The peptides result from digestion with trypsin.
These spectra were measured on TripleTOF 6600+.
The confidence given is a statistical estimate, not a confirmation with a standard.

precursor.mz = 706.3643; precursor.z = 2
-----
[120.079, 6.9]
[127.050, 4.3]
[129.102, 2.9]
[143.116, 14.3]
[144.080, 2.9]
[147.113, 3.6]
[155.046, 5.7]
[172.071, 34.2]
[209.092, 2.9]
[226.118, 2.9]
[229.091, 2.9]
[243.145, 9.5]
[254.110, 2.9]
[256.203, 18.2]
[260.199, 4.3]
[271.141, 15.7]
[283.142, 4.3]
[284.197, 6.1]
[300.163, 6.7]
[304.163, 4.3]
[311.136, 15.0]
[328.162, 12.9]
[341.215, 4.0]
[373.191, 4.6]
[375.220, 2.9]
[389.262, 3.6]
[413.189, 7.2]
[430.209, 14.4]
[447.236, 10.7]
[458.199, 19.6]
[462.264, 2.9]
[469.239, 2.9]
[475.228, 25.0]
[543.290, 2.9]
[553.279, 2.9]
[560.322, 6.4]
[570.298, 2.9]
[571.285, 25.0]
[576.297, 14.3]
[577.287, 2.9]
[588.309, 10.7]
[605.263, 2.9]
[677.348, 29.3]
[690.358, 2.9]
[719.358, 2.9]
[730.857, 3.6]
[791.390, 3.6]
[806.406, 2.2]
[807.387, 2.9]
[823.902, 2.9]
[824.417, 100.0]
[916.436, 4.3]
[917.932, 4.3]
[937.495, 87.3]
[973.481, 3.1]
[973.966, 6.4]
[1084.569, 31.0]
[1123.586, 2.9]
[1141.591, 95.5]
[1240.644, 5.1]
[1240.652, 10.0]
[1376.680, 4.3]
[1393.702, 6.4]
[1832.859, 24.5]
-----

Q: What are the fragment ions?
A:
- 120.079: immonium F
- 129.102: y1-H2O
- 147.113: y1
- 155.046: b2-NH3
- 172.071: b2
- 243.145: a3
- 254.110: b3-NH3
- 260.199: y2
- 271.141: b3
- 311.136: b4-NH3
- 328.162: b4
- 375.220: y3
- 447.236: a5
- 458.199: b5-NH3
- 462.264: y4
- 475.228: b5
- 560.322: a6
- 570.298: b6-H2O
- 571.285: b6-NH3
- 576.297: y5
- 588.309: b6
- 677.348: y6
- 806.406: y7-H2O
- 807.387: y7-NH3
- 824.417: y7
- 937.495: y8
- 1084.569: y9
- 1123.586: y10-H2O
- 1141.591: y10
- 1240.652: y11

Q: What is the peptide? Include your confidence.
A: GNVGFIFTNSDLK
ID confidence: 99%
Other candidates: nothing close

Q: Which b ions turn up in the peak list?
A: b2, b3, b4, b5 and b6.

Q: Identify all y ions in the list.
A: y1, y2, y3, y4, y5, y6, y7, y8, y9, y10 and y11.